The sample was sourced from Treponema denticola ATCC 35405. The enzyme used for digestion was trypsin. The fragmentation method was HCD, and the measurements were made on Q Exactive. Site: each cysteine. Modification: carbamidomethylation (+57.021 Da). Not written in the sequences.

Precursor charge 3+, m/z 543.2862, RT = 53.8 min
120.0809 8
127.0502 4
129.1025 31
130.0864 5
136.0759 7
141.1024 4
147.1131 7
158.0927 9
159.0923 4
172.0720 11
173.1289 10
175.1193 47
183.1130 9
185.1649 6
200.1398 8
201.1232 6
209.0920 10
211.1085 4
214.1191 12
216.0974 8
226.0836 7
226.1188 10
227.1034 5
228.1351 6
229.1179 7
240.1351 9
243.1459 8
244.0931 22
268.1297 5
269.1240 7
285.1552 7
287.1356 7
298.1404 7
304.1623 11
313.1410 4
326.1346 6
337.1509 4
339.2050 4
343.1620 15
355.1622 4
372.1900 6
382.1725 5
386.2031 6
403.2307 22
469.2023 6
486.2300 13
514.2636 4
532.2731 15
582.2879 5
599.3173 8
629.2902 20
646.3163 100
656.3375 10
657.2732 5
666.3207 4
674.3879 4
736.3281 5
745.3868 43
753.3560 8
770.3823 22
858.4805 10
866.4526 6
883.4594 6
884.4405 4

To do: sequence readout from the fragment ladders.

The precursor, m/z 543.2862 with charge state 3+, has neutral mass 1626.837 Da.

y ladder as read from the C-terminus, with water plus a proton (19.018) as the base:
y1 175.1193: +156.1015 = R
y2 304.1623: +129.0430 = E
y3 403.2307: +99.0684 = V
y4 532.2731: +129.0424 = E
y5 646.3163: +114.0432 = N
y6 745.3868: +99.0705 = V
From the last y ion up to MH+: 882.46 = an unread stretch

b ladder as read from the N-terminus, with a proton (1.007) as the base:
b2 243.1459: +242.1386 = a gap that could be E + L/I, or K + N
b3 372.1900: +129.0441 = E
b4 486.2300: +114.0400 = N
b5 599.3173: +113.0873 = L/I
b6 656.3375: +57.0202 = G
b7 770.3823: +114.0448 = N
b8 883.4594: +113.0771 = L/I

What the steps support is [gap 242.1386]ENLGNLVNEVER; they leave the rest open. Each L may be isoleucine.

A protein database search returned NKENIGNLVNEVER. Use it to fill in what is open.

- NK: calculated 242.138, observed 242.1386
Calculated mass 1626.833 Da; observed 1626.837 Da.

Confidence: 0.98
Matched peaks: 175.1193 y1, 304.1623 y2, 403.2307 y3, 532.2731 y4, 646.3163 y5, 745.3868 y6, 243.1459 b2, 372.1900 b3, 486.2300 b4, 599.3173 b5, 656.3375 b6, 770.3823 b7, 883.4594 b8, 158.0927 y1-NH3, 287.1356 y2-NH3, 386.2031 y3-NH3, 514.2636 y4-H2O, 629.2902 y5-NH3, 226.1188 b2-NH3, 355.1622 b3-NH3, 469.2023 b4-NH3, 582.2879 b5-NH3, 753.3560 b7-NH3, 172.0720 GN internal, 200.1398 NI-CO internal, 201.1232 EV-CO internal, 211.1085 EV-H2O internal, 214.1191 VN internal, 216.0974 EN-CO internal, 226.0836 EN-H2O internal, 228.1351 NI internal, 229.1179 EV internal, 244.0931 EN internal, 285.1552 NIG internal, 343.1620 VNE internal